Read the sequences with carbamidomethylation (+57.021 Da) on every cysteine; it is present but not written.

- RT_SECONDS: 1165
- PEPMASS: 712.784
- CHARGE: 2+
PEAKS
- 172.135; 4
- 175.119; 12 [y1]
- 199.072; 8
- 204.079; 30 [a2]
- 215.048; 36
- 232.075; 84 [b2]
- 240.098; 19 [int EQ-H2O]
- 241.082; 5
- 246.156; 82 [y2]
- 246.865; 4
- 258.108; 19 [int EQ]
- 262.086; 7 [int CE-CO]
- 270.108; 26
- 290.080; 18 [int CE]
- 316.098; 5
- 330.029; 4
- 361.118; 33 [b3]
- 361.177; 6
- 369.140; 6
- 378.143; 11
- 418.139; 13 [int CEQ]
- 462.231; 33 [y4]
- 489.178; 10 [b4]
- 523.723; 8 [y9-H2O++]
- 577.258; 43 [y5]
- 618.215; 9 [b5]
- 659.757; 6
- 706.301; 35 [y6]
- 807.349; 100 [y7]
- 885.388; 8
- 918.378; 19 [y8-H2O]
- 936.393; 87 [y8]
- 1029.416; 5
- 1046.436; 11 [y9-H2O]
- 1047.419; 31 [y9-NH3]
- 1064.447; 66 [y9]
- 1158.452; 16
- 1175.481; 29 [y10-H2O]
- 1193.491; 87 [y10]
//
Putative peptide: ACEQETEDTDAR
Confidence: 99%
Lower-ranked matches: n/a
Modifications: only the fixed ones | Chemical formula: C53H85N17O27S | Backbone bonds with an ion: 9 of 11 | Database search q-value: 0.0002 | Observed mass: 1423.553 Da | Stretches of unproven order: A1-C2, T9-D10

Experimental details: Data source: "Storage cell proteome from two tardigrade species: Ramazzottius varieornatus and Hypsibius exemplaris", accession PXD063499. Species in the dataset: Ramazzottius varieornatus and Hypsibius exemplaris. Conditions of this sample: material: storage cells; treatment: starved 48 h. Proteins were subjected to digestion with trypsin. The measurements used Orbitrap Exploris 480 as the mass spectrometer and HCD for fragmentation.